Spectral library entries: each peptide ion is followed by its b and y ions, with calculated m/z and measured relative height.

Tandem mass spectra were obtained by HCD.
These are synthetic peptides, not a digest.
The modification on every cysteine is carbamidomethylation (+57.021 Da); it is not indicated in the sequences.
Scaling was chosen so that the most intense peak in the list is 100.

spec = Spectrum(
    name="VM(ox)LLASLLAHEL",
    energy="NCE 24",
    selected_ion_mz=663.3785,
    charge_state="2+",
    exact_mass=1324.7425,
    peak_list=[(132.102, 1, "y1"), (247.111, 100, "b2"), (261.145, 1, "y2"), (360.195, 77, "b3"), (398.203, 20, "y3"), (469.241, 22, "y4"), (473.279, 33, "b4"), (483.785, 1, "y9^2+"), (533.310, 7, "b10^2+"), (540.327, 2, "y10^2+"), (544.316, 19, "b5"), (582.325, 20, "y5"), (597.831, 20, "b11^2+"), (613.844, 17, "y11^2+"), (695.409, 11, "y6"), (744.432, 5, "b7"), (782.441, 36, "y7"), (853.478, 56, "y8"), (857.516, 4, "b8"), (928.554, 2, "b9"), (966.562, 34, "y9"), (1065.613, 2, "b10"), (1079.646, 61, "y10"), (1194.655, 1, "b11"), (1226.681, 2, "y11")]
)

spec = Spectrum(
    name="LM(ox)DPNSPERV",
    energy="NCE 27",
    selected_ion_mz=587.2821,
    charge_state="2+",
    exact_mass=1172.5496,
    peak_list=[(261.127, 38, "b2"), (274.187, 4, "y2"), (376.154, 46, "b3"), (399.709, 10, "y7^2+"), (403.230, 1, "y3"), (457.222, 7, "y8^2+"), (500.283, 24, "y4"), (528.743, 10, "b9^2+"), (530.740, 16, "y9^2+"), (674.281, 9, "b6"), (701.358, 6, "y6"), (798.410, 99, "y7"), (900.377, 2, "b8"), (913.437, 100, "y8"), (1060.473, 8, "y9")]
)

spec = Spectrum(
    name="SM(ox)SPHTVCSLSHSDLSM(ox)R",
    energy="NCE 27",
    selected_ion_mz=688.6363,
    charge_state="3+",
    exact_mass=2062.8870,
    peak_list=[(235.075, 44, "b2"), (322.107, 20, "b3"), (431.198, 58, "y7^2+"), (458.686, 11, "b8^2+"), (474.714, 18, "y8^2+"), (522.270, 13, "y4"), (637.297, 11, "y5"), (654.787, 17, "y11^2+"), (704.321, 15, "y12^2+"), (724.329, 50, "y6"), (754.845, 40, "y13^2+"), (771.819, 13, "b14^2+"), (823.375, 42, "y14^2+"), (871.901, 100, "y15^2+"), (915.417, 65, "y16^2+"), (948.420, 14, "y8")]
)

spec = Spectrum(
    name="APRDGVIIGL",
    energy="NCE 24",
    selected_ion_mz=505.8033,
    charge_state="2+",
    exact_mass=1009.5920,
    peak_list=[(132.102, 10, "y1"), (169.097, 1, "b2"), (189.123, 47, "y2"), (298.661, 1, "b6^2+"), (302.207, 27, "y3"), (325.198, 1, "b3"), (355.203, 14, "b7^2+"), (411.745, 16, "b8^2+"), (415.292, 3, "y4"), (440.256, 13, "b9^2+"), (470.285, 1, "y9^2+"), (596.315, 13, "b6"), (709.399, 100, "b7"), (822.483, 59, "b8"), (842.509, 1, "y8"), (879.505, 16, "b9")]
)

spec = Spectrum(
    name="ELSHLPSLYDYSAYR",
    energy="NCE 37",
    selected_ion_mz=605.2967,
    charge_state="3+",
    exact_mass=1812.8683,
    peak_list=[(175.119, 61, "y1"), (243.134, 10, "b2"), (338.182, 35, "y2"), (409.219, 28, "y3"), (467.225, 40, "b4"), (469.206, 10, "y7^2+"), (496.251, 100, "y4"), (580.309, 81, "b5"), (659.315, 94, "y5"), (764.394, 18, "b7"), (774.342, 90, "y6"), (877.478, 11, "b8"), (937.405, 31, "y7")]
)

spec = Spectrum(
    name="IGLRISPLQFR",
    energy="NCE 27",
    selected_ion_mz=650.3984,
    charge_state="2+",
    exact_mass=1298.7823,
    peak_list=[(175.119, 100, "y1"), (322.187, 15, "y2"), (440.298, 33, "b4"), (508.804, 9, "y8^2+"), (553.382, 14, "b5"), (563.330, 13, "y4"), (563.343, 13, "b10^2+"), (565.346, 12, "y9^2+"), (640.414, 35, "b6"), (660.383, 48, "y5"), (747.415, 88, "y6"), (850.551, 47, "b8"), (860.499, 98, "y7"), (978.609, 65, "b9"), (1125.678, 58, "b10")]
)

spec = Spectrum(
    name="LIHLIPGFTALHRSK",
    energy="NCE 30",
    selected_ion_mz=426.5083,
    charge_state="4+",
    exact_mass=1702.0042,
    peak_list=[(147.113, 14, "y1"), (227.175, 2, "b2"), (234.145, 2, "y2"), (264.156, 6, "y4^2+"), (320.698, 6, "y5^2+"), (356.217, 8, "y6^2+"), (364.234, 100, "b3"), (371.877, 45, "y10^3+"), (390.246, 10, "y3"), (406.741, 21, "y7^2+"), (477.318, 56, "b4"), (480.275, 13, "y8^2+"), (492.953, 3, "y13^3+"), (508.785, 47, "y9^2+"), (527.305, 31, "y4"), (557.312, 83, "y10^2+"), (590.402, 15, "b5"), (640.389, 18, "y5"), (711.426, 21, "y6"), (812.474, 21, "y7"), (959.542, 5, "y8"), (1016.564, 10, "y9")]
)

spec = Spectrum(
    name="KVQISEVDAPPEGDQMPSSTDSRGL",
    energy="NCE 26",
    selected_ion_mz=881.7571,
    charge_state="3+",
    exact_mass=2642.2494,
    peak_list=[(356.229, 3, "b3"), (432.257, 10, "y4"), (450.245, 2, "b8^2+"), (460.228, 38, "y9^2+"), (469.313, 7, "b4"), (525.748, 7, "y10^2+"), (547.283, 4, "y5"), (582.817, 3, "b11^2+"), (648.331, 3, "y6"), (685.388, 8, "b6"), (735.363, 7, "y7"), (784.456, 7, "b7"), (788.849, 9, "y15^2+"), (797.391, 6, "b15^2+"), (822.395, 8, "y8"), (837.375, 81, "y16^2+"), (862.912, 9, "b16^2+"), (872.894, 9, "y17^2+"), (899.483, 11, "b8"), (919.448, 100, "y9"), (970.520, 60, "b9"), (1050.488, 12, "y10"), (1067.573, 6, "b10"), (1178.547, 4, "y11"), (1258.084, 3, "y24^2+")]
)

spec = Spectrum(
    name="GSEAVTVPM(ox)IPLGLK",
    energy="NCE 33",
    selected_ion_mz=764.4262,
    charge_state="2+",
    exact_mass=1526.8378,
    peak_list=[(145.061, 5, "b2"), (147.113, 19, "y1"), (260.197, 3, "y2"), (274.103, 10, "b3"), (345.140, 29, "b4"), (442.767, 7, "y8^2+"), (444.209, 13, "b5"), (527.355, 21, "y5"), (545.257, 12, "b6"), (644.325, 15, "b7"), (884.527, 100, "y8"), (983.596, 13, "y9"), (1084.643, 35, "y10"), (1183.712, 10, "y11")]
)

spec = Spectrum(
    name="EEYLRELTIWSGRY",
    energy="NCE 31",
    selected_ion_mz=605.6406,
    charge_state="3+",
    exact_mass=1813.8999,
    peak_list=[(182.081, 7, "y1"), (241.622, 1, "y4^2+"), (259.092, 9, "b2"), (334.661, 9, "y5^2+"), (338.182, 1, "y2"), (391.203, 3, "y6^2+"), (395.204, 19, "y3"), (410.695, 1, "b6^2+"), (422.156, 1, "b3"), (467.237, 1, "b7^2+"), (482.236, 72, "y4"), (517.761, 2, "b8^2+"), (574.303, 1, "b9^2+"), (640.841, 6, "y10^2+"), (667.343, 1, "b10^2+"), (668.315, 100, "y5"), (691.341, 1, "b5"), (697.383, 10, "y11^2+"), (710.859, 1, "b11^2+"), (778.915, 25, "y12^2+"), (781.399, 18, "y6"), (817.420, 1, "b13^2+"), (820.384, 4, "b6"), (843.436, 4, "y13^2+"), (882.447, 9, "y7"), (933.468, 4, "b7"), (995.531, 1, "y8"), (1034.515, 12, "b8"), (1124.573, 1, "y9"), (1147.599, 8, "b9")]
)

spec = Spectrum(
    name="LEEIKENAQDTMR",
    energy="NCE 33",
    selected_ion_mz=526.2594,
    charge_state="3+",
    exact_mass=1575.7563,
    peak_list=[(175.119, 25, "y1"), (243.134, 81, "b2"), (306.159, 9, "y2"), (325.650, 2, "y5^2+"), (372.177, 22, "b3"), (407.207, 49, "y3"), (464.243, 7, "b8^2+"), (485.261, 4, "b4"), (522.234, 61, "y4"), (546.759, 100, "y9^2+"), (603.301, 41, "y10^2+"), (650.293, 60, "y5"), (667.822, 42, "y11^2+"), (721.330, 30, "y6"), (732.343, 66, "y12^2+"), (742.398, 2, "b6"), (835.373, 54, "y7"), (856.441, 3, "b7"), (927.478, 4, "b8"), (964.415, 71, "y8"), (1092.510, 24, "y9"), (1205.594, 3, "y10")]
)